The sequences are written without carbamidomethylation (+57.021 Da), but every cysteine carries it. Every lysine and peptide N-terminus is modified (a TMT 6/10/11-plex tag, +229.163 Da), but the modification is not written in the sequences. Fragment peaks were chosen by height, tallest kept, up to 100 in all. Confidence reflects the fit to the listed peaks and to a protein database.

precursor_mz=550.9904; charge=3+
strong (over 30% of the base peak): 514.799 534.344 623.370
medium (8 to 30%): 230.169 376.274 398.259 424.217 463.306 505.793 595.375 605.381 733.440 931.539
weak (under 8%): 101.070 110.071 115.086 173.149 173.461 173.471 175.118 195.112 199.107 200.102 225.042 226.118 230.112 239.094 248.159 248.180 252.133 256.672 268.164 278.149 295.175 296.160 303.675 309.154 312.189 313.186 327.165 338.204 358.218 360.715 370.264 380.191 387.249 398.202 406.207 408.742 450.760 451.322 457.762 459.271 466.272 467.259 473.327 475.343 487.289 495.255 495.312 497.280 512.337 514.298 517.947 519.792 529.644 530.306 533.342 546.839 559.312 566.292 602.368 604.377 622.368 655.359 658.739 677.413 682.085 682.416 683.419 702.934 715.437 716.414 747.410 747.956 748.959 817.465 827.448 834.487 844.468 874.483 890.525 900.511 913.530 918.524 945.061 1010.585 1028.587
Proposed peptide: PAPQPPTQAASK
Estimated confidence: near certain, 99%
PTMs: only the fixed ones
Intensity explained: 75%
Bonds covered: 10 of 11
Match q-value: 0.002
Protein match: GTPase-activating protein for-like protein (CTHT_0033600, G0S5U0)
Residues: 430-441
Precursor neutral mass: 1649.949 Da
Peaks accounted for:
mz,ion
376.27,y1
463.31,y2
534.34,y3
605.38,y4
733.44,y5
834.49,y6
931.54,y7
466.27,y7(2+)
1028.59,y8
514.80,y8(2+)
398.26,b2
495.31,b3
623.37,b4
918.52,b7
716.41,y5-NH3
358.22,y5-H2O(2+)
408.74,y6-H2O(2+)
913.53,y7-H2O
457.76,y7-NH3(2+)
1010.59,y8-H2O
505.79,y8-H2O(2+)
900.51,b7-H2O
370.26,a2
595.38,a4
890.53,a7
195.11,internal PP
199.11,internal PT
200.10,internal QA
226.12,internal PQ
230.11,internal TQ
278.15,internal PPT-H2O
296.16,internal PPT
309.15,internal PTQ-H2O
327.17,internal PTQ
398.20,internal PTQA
424.22,internal QPPT
495.26,internal PPTQA
566.29,internal PPTQAA
101.07,immonium Q
230.17,intact tag

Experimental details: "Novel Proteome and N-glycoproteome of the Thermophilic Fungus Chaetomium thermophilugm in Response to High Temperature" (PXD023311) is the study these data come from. The analysed material came from Thermochaetoides thermophila. Digest: trypsin. Instrument and fragmentation method: Q Exactive Plus, HCD.